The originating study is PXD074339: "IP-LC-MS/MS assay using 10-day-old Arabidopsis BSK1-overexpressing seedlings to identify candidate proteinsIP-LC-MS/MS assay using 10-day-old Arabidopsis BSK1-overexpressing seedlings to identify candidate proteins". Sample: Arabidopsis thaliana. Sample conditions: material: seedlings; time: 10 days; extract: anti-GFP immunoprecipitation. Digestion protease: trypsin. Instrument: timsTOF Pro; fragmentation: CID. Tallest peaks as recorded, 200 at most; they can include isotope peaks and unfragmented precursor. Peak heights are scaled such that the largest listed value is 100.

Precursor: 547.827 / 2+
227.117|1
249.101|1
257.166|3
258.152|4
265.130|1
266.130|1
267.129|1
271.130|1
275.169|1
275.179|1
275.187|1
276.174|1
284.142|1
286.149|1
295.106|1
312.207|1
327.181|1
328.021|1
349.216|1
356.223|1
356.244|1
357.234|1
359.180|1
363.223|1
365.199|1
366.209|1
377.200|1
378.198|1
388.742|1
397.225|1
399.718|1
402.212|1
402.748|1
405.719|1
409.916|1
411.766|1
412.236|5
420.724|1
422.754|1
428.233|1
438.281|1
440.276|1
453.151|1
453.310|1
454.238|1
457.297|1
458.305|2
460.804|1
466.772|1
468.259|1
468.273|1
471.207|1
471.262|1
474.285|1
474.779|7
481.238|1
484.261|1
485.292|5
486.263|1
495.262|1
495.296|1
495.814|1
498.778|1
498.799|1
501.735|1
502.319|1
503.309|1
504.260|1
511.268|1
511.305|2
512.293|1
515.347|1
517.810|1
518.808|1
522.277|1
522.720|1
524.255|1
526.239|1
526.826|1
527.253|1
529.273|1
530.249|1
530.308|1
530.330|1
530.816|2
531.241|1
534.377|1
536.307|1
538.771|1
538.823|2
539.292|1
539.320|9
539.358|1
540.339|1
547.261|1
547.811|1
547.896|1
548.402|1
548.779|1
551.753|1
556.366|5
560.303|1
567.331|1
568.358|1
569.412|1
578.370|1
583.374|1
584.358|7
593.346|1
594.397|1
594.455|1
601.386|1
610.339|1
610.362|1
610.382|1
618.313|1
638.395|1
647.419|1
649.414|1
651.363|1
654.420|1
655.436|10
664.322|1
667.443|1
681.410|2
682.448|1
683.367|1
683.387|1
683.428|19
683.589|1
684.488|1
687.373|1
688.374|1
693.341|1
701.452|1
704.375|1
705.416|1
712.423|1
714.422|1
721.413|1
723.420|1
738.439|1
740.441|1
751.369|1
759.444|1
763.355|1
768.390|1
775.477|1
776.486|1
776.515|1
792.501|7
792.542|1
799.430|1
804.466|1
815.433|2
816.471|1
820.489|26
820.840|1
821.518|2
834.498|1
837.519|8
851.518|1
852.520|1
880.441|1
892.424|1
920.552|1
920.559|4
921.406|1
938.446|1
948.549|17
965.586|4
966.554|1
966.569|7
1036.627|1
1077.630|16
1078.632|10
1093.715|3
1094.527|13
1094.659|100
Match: SRLGAVVHQK
Certainty: 99%
Modifications: none; Monoisotopic mass: 1093.6356 Da; Intensity explained: 59%; Residues the ladder does not order: S1-R2
Peaks accounted for: 412.236 -> y3+ +HQK, 511.305 -> y4+ +V, 681.410 -> y6+ +AV, 738.439 -> y7+ +G, 851.518 -> y8+ +L, 485.292 -> b5+, 584.358 -> b6+ +V, 683.428 -> b7+ +V, 820.489 -> b8+ +H, 948.549 -> b9+ +Q, 474.779 -> b9++, 257.166 -> y2-H2O+, 593.346 -> y5-NH3+, 721.413 -> y7-NH3+, 834.498 -> y8-NH3+, 227.117 -> b2-NH3+, 397.225 -> b4-NH3+, 468.259 -> b5-NH3+, 567.331 -> b6-NH3+, 457.297 -> a5+, 556.366 -> a6+, 655.436 -> a7+, 920.552 -> a9+, 538.823 -> precursor-H2O++, 539.320 -> precursor-NH3++, 1094.659 -> precursor+, 365.199 -> int VHQ, 852.520 -> y8+ 13C